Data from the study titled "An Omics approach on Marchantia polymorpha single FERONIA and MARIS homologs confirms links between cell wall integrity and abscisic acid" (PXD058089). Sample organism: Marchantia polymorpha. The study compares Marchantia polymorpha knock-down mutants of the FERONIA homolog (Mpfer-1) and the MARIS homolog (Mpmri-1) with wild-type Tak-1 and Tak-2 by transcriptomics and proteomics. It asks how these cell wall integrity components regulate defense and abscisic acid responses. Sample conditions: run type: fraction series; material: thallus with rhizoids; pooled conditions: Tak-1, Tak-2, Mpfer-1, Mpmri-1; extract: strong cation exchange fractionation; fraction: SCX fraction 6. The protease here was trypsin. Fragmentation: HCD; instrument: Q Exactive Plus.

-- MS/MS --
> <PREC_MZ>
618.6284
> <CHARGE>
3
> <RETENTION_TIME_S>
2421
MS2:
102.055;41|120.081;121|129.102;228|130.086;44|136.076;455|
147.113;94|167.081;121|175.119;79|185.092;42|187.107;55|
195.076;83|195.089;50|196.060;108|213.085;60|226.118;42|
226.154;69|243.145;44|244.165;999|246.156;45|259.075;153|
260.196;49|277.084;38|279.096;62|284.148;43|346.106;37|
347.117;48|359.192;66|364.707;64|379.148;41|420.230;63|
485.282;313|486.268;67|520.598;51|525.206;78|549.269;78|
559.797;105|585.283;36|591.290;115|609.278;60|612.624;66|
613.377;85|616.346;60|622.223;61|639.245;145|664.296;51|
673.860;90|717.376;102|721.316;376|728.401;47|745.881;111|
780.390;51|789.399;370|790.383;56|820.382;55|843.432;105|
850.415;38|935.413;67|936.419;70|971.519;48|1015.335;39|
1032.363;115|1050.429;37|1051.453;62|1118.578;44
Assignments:
| m/z | ion |
|---|---|
| 102.06 | a1 |
| 120.08 | imm(F) |
| 175.12 | y1 |
| 213.09 | b2-CH4SO |
| 243.15 | y4++ |
| 259.08 | b2-H2O |
| 277.08 | b2 |
| 346.11 | b3-H2O |
| 347.12 | internal-SGSD |
| 364.71 | y6++ |
| 485.28 | y4 |
| 486.27 | y8++ |
| 559.80 | y9++ |
| 612.62 | parent-H2O+++ |
| 613.38 | y5 |
| 616.35 | y10++ |
| 673.86 | y11++ |
| 717.38 | y12++ |
| 728.40 | y6 |
| 745.88 | y13++ |
| 780.39 | y14-H2O++ |
| 789.40 | y14++ |
| 843.43 | y7 |
| 971.52 | y8 |
| 1118.58 | y9 |
Match: EM(+15.99)SGSDIFKDDKPVNR
Est. probability: 0.99
Error: +0.5 ppm
Matched intensity: 35%
Cleavages seen: 12 of 15
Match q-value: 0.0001